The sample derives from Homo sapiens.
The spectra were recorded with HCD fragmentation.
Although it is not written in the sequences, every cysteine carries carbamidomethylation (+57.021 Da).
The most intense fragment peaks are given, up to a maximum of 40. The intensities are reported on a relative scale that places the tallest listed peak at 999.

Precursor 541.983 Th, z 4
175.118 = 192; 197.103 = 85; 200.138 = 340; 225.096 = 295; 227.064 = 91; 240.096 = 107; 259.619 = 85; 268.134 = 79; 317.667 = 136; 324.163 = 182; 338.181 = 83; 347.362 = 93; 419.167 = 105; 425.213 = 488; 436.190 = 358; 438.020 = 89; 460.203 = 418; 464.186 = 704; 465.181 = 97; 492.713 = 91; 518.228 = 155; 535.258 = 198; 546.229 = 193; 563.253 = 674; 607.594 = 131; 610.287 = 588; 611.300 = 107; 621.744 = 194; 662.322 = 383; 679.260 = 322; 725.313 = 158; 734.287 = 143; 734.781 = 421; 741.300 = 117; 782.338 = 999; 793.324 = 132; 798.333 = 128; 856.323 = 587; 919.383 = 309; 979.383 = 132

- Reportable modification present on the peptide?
  None to report.

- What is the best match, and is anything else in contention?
  - EQSHVVQDCYHGDGQSYR - very high

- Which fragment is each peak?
  y(7) 782.338
b(4)-H2O 464.186
b(5)-H2O 563.253
y(5) 610.287
y(3) 425.213
y(12)-NH3++ 734.781
y(8)++ 460.203
b(6)-H2O 662.322
y(11)++ 679.260
internal SH 225.096
y(4)-H2O 535.258
y(10)++ 621.744
y(1) 175.118
internal SHV 324.163
y(6) 725.313
y(12)-H2O++ 734.287
y(15)+++ 607.594
b(2)-H2O 240.096
internal SH-CO 197.103
y(2) 338.181
y(4)-H2O++ 268.134